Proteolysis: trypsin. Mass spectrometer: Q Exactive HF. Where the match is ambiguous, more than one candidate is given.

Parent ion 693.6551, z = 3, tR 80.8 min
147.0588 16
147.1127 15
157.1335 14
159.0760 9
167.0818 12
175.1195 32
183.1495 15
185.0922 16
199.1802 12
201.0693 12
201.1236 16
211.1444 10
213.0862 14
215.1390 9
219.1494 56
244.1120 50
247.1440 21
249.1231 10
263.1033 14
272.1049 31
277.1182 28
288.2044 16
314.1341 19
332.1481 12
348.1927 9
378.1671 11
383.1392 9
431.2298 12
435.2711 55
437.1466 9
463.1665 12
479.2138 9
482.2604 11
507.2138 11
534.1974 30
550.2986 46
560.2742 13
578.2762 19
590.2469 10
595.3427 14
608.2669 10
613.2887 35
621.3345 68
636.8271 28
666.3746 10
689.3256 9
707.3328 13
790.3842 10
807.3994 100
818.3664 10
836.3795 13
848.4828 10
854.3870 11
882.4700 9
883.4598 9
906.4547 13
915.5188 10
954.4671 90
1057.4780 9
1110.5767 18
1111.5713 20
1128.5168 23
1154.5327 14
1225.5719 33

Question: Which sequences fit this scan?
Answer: FVTTEFEPC(pam)FDAADFIR
Conf.: firm

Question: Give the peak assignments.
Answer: y1 at 175.1195, int(VT) at 201.1236, a2 at 219.1494, int(PC(pam)-CO) at 244.1120, b2 at 247.1440, int(EF-CO) at 249.1231, int(FD) at 263.1033, int(PC(pam)) at 272.1049, int(EF) at 277.1182, y2 at 288.2044, int(TTE-H2O) at 314.1341, int(TTE) at 332.1481, b3 at 348.1927, int(TEF) at 378.1671, b4-H2O at 431.2298, y3 at 435.2711, int(C(pam)FD) at 437.1466, int(TTEF) at 479.2138, y4 at 550.2986, b5-H2O at 560.2742, b5 at 578.2762, y10++ at 613.2887, y5 at 621.3345, b6-H2O at 707.3328, y7-NH3 at 790.3842, y7 at 807.3994, b7-H2O at 836.3795, b7 at 854.3870, y8 at 954.4671, y9 at 1128.5168, y10 at 1225.5719

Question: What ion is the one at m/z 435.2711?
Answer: The ion y3 accounts for m/z 435.2711: the last 3 residues (FIR), charge 1+.